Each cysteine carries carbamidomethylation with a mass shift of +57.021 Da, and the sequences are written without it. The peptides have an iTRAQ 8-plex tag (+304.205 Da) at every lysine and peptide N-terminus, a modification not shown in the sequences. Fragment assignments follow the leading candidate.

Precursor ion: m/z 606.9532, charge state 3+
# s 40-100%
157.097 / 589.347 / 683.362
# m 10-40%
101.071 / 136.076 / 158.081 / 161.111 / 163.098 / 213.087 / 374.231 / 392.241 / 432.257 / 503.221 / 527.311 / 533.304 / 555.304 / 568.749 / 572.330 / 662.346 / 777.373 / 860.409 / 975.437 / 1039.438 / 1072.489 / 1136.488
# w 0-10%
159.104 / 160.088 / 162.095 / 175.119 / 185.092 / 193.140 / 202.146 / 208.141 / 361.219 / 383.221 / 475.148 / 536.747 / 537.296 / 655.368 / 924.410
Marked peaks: {"y1 +R": 175.119, "y3 +SV": 361.219, "y4 +A": 432.257, "y5 +T": 533.304, "y6 +E": 662.346, "y7 +D": 777.373, "y8 +M[Oxidation]": 924.410, "y9 +D": 1039.438, "y10 +P": 1136.488, "y10^2": 568.749, "b1 +S": 392.241, "b2 +Y": 555.304, "b3 +Q": 683.362, "y8-CH4SO": 860.409, "y9-CH4SO": 975.437, "y10-CH4SO": 1072.489, "y10-CH4SO^2": 536.747, "b2-H2O": 537.296, "a2": 527.311, "a3": 655.368, "internal PD-CO": 185.092, "internal PD": 213.087, "internal PDM[Oxidation]D": 475.148, "Q immonium": 101.071, "Y immonium": 136.076}
Best candidate: SYQPDM[Oxidation]DETASVR
Estimated confidence: 99%
Monoisotopic mass: 1817.8408 Da | Intensity explained: 60% | Bonds covered: 11 of 12 | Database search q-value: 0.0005 | Protein match: Proteasome subunit alpha type (PHATRDRAFT_19004, B7FU90) | Protein positions: 180-192 | Taxon: Phaeodactylum tricornutum | Stretches of unproven order: S11-V12

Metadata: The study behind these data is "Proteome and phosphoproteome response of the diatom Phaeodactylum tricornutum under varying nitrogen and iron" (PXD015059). The biological source of the sample is Phaeodactylum tricornutum. Experimental condition: material: cells. The protease used was trypsin. The instrument used was LTQ Orbitrap Velos.